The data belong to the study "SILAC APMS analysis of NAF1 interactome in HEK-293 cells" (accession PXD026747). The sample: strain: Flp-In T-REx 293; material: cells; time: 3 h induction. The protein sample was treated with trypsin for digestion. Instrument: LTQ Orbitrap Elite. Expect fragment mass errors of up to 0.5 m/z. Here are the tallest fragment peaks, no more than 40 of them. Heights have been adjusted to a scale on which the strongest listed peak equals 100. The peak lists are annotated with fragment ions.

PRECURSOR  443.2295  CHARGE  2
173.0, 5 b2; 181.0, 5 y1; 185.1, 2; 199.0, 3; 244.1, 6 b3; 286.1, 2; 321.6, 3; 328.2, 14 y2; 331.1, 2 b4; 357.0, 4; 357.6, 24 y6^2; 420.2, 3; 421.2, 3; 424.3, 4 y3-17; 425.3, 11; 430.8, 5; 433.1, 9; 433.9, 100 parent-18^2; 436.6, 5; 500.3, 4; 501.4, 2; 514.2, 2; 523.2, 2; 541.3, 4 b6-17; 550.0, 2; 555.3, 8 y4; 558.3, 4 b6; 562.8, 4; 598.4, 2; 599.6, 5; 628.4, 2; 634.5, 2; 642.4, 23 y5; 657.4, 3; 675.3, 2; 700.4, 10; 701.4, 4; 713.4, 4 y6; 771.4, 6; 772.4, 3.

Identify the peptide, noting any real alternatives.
{"DGASNIFR[Label:13C(6)]": 0.99}

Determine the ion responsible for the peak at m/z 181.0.
The ion at m/z 181.0 is y1, corresponding to the last residue (R), charge 1+.